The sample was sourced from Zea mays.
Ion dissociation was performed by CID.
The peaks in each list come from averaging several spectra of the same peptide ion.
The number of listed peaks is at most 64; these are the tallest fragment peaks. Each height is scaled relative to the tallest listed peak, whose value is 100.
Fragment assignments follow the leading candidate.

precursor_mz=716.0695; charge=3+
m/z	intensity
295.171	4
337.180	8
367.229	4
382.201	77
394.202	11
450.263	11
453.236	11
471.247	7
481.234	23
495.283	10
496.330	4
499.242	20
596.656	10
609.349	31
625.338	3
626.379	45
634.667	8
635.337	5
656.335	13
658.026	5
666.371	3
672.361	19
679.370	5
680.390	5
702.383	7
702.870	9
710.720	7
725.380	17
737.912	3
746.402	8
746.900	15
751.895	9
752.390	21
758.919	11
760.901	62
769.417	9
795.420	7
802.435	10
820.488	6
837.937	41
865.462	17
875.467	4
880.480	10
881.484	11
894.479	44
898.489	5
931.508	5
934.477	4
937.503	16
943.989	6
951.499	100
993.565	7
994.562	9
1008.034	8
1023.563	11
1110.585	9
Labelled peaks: 626.379 (y6), 499.242 (b6), 752.390 (b9 +PGV), 865.462 (b10 +L), 993.565 (b11 +K), 725.380 (b15^2), 760.901 (b16^2 +A), 837.937 (b18^2 +PG), 894.479 (b19^2 +L), 951.499 (b20^2 +N), 1008.034 (b21^2 +I), 609.349 (y6-NH3), 680.390 (y7-NH3), 394.202 (b5-H2O), 481.234 (b6-H2O), 751.895 (b16-H2O^2), 471.247 (a6), 367.229 (int. PGVL), 382.201 (int. PGLN), 495.283 (int. PGLNI), 994.562 (b11 isotope)
Candidates, best first:
#1 GPSVASPGVLKPDIMAPGLNIL (confidence 0.90)
Modified residues: none; Cleavages seen: 10 of 21; Residues the ladder does not order: G1-S6, P7-V9, P12-M15, P17-G18